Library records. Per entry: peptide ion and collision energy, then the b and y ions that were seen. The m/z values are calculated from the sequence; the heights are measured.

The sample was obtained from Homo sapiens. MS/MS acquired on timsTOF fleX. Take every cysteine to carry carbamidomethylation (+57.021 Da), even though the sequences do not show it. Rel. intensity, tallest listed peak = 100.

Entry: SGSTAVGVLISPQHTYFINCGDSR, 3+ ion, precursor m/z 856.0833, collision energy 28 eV
404.178;34 [b5]
503.246;81 [b6]
659.336;73 [b8]
772.420;13 [b9]
799.912;81 [b16²⁺]
841.373;84 [y14²⁺]
885.504;45 [b10]
897.915;100 [y15²⁺]
954.457;84 [y16²⁺]
972.536;39 [b11]
987.010;58 [b19²⁺]
1003.991;56 [y17²⁺]
1032.502;42 [y18²⁺]
1082.036;52 [y19²⁺]
1095.536;87 [b21²⁺]

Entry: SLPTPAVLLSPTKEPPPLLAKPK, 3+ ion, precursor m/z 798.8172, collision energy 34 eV
298.176;59 [b3]
666.382;22 [b7]
708.435;69 [y13²⁺]
779.466;35 [b8]
914.569;32 [y17²⁺]
960.624;32 [y9]
976.577;42 [b19²⁺]
998.614;74 [y19²⁺]
1049.138;84 [y20²⁺]
1097.664;100 [y21²⁺]
1434.820;41 [b14]

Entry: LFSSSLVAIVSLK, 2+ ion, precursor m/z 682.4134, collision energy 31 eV
435.224;100 [b4]
630.419;58 [y6]
635.340;78 [b6]
729.487;75 [y7]
734.408;64 [b7]
918.529;78 [b9]
929.603;58 [y9]
1016.635;52 [y10]
1103.667;84 [y11]
1104.630;33 [b11]

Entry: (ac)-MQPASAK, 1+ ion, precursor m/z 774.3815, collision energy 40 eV
302.117;80 [b2]
376.219;87 [y4]
399.170;50 [b3]
470.207;49 [b4]
473.272;100 [y5]
557.239;58 [b5]
601.330;70 [y6]

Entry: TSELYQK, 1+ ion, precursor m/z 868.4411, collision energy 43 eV
431.214;91 [b4]
438.235;100 [y3]
551.319;100 [y4]
594.277;89 [b5]
680.361;67 [y5]
722.336;83 [b6]
767.393;81 [y6]

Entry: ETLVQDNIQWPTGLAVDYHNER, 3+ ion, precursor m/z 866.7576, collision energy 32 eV
344.182;39 [b3]
418.204;38 [y3]
443.250;32 [b4]
466.715;32 [y7²⁺]
502.233;21 [y8²⁺]
555.263;43 [y4]
558.775;53 [y9²⁺]
587.286;100 [y10²⁺]
637.810;84 [y11²⁺]
686.336;40 [b6]
686.336;52 [y12²⁺]
718.327;50 [y5]
779.376;66 [y13²⁺]
800.378;46 [b7]
833.354;18 [y6]
843.405;51 [y14²⁺]
899.947;62 [y15²⁺]
913.463;35 [b8]
932.422;23 [y7]
956.969;50 [y16²⁺]
1014.482;33 [y17²⁺]
1041.521;28 [b9]
1078.511;51 [y18²⁺]
1173.565;34 [y10]
1184.588;34 [y20²⁺]
1227.600;25 [b10]
1274.612;21 [y11]
1324.653;17 [b11]
1371.665;33 [y12]

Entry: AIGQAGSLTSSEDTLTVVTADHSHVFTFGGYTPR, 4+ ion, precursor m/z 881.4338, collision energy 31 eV
242.150;77 [b3]
370.208;67 [b4]
441.246;55 [b5]
498.267;41 [b6]
650.326;87 [y6]
698.383;37 [b8]
799.431;37 [b9]
898.442;43 [y8]
946.458;73 [y17²⁺]
995.992;100 [y18²⁺]
1362.649;53 [y25²⁺]

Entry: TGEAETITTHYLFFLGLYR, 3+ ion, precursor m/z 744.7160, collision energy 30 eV
288.119;100 [b3]
359.156;54 [b4]
488.199;17 [b5]
508.288;63 [y4]
602.778;86 [b11²⁺]
621.372;70 [y5]
664.861;50 [y10²⁺]
702.330;59 [b7]
765.909;54 [y12²⁺]
768.440;81 [y6]
803.378;32 [b8]
822.451;92 [y13²⁺]
862.930;67 [b15²⁺]
872.975;60 [y14²⁺]
891.441;76 [b16²⁺]
915.509;17 [y7]
937.496;45 [y15²⁺]
973.015;68 [y16²⁺]
1028.593;55 [y8]
1037.536;38 [y17²⁺]
1041.485;46 [b10]
1191.656;35 [y9]
1464.701;46 [b13]
1530.810;18 [y12]